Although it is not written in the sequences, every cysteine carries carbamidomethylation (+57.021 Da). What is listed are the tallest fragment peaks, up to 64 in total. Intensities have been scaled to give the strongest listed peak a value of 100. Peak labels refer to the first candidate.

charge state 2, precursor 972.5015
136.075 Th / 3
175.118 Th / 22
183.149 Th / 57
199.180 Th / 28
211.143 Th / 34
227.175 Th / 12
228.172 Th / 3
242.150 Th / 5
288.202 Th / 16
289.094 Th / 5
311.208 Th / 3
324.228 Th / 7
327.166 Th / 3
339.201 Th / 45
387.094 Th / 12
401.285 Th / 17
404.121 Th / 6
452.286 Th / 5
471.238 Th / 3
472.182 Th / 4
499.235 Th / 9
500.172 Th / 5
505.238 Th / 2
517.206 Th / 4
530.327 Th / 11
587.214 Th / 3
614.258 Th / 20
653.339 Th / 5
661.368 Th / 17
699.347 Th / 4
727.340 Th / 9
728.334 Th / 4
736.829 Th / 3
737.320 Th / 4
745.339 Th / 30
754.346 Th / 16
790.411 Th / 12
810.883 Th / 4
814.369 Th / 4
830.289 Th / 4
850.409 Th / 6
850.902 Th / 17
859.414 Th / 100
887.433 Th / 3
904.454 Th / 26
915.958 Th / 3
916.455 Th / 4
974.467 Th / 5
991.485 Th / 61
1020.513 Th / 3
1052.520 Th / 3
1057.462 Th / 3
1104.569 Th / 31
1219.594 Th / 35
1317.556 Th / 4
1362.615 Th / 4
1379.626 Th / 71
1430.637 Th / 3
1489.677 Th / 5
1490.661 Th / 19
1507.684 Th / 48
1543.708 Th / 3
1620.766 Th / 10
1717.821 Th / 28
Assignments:
- 175.118: y1+
- 183.149: int(IP-CO)
- 199.180: a2+
- 211.143: int(IP)
- 227.175: b2+
- 242.150: int(IQ)
- 288.202: y2+
- 289.094: int(QC)
- 324.228: b3+
- 339.201: int(PIQ)
- 401.285: y3+
- 404.121: int(QCD)
- 452.286: int(IPIQ)
- 499.235: int(PIQC)
- 517.206: int(IQCD)
- 530.327: y4+
- 614.258: int(PIQCD)
- 661.368: y5+
- 727.340: int(PIQCDL)
- 745.339: y12-H2O++
- 754.346: y12++
- 790.411: y6+
- 810.883: y13++
- 850.409: y14-H2O++
- 850.902: y14-NH3++
- 859.414: y14++
- 887.433: y7-NH3+
- 904.454: y7+
- 915.958: y15++
- 916.455: y15++ iso1
- 974.467: y8-NH3+
- 991.485: y8+
- 1104.569: y9+
- 1219.594: y10+
- 1379.626: y11+
- 1489.677: y12-H2O+
- 1490.661: y12-NH3+
- 1507.684: y12+
- 1543.708: b13+
- 1620.766: y13+
- 1717.821: y14+
Call: LIPIQCDLSNEMEIIR (confidence 99%)
Modifications: only the fixed ones | Elemental formula: C83H142N22O27S2 | Calculated monoisotopic mass: 1942.9856 Da | Error: +1.5 ppm | Backbone bonds with an ion: 15 of 15 | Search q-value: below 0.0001 | Source protein: Uncharacterized protein (100121819, A0A7M6W5T7) | Position in protein: 57-72 | Measured neutral mass: 1942.988 Da

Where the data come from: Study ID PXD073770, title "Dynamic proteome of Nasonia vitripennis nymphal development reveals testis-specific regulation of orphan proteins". Taxon: Nasonia vitripennis. Proteomic profiling of heads, legs and testes of Nasonia vitripennis males across four successive pupal stages (white, red-eyed white, bicolor, black nymph), with a focus on testis differentiation. Each tissue and stage was sampled as three independent pools of 64 wasps. Digestion of the proteins employed trypsin. Analysis was carried out on Q Exactive HF.